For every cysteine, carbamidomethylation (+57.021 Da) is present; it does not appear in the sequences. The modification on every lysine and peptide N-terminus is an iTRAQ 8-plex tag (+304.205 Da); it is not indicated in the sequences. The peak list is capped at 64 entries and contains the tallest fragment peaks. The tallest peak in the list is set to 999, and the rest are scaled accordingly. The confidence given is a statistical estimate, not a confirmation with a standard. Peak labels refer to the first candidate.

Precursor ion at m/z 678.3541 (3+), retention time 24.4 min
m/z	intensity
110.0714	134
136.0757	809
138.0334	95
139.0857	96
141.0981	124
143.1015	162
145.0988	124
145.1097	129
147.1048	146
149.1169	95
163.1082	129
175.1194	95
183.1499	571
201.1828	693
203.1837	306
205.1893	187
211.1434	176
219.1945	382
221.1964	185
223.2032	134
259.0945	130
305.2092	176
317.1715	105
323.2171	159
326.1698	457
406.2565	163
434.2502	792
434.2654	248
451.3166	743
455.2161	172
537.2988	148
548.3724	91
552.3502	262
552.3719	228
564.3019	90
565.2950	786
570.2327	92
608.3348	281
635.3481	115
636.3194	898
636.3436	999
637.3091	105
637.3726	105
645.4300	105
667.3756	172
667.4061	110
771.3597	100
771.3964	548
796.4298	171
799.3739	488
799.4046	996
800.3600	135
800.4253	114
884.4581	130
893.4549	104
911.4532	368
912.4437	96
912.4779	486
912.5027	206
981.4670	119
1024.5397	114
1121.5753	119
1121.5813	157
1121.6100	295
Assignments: 451.3166 (y1 +K), 552.3719 (y2 +T), 667.4061 (y3 +D), 796.4298 (y4 +E), 911.4532 (y5 +D), 1024.5397 (y6 +L), 1121.6100 (y7 +P), 800.4253 (y11(2+)), 434.2502 (b1 +E), 565.2950 (b2 +M), 636.3436 (b3 +A), 799.4046 (b4 +Y), 912.4779 (b5 +I), 893.4549 (y5-H2O), 406.2565 (a1), 537.2988 (a2), 608.3348 (a3), 771.3964 (a4), 183.1499 (internal-IP-CO), 211.1434 (internal-IP), 326.1698 (internal-PLD), 455.2161 (internal-PLDE), 136.0757 (immonium Y)
Best hit: EMAYIPLDEDTK, probability 0.99
PTMs: only the fixed ones; Calculated monoisotopic mass: 2032.0648 Da; Precursor error: -12.0 ppm; Bonds covered: 11 of 11; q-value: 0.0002; Source protein: ADP,ATP carrier protein (Ahy_A09g046623, A0A444XC33); Residues: 496-507; Species: Arachis hypogaea; Order not fixed by the main ion series: none

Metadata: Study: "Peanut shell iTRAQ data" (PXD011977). The sample was taken from Arachis hypogaea. The protease here was trypsin. Run on TripleTOF 5600.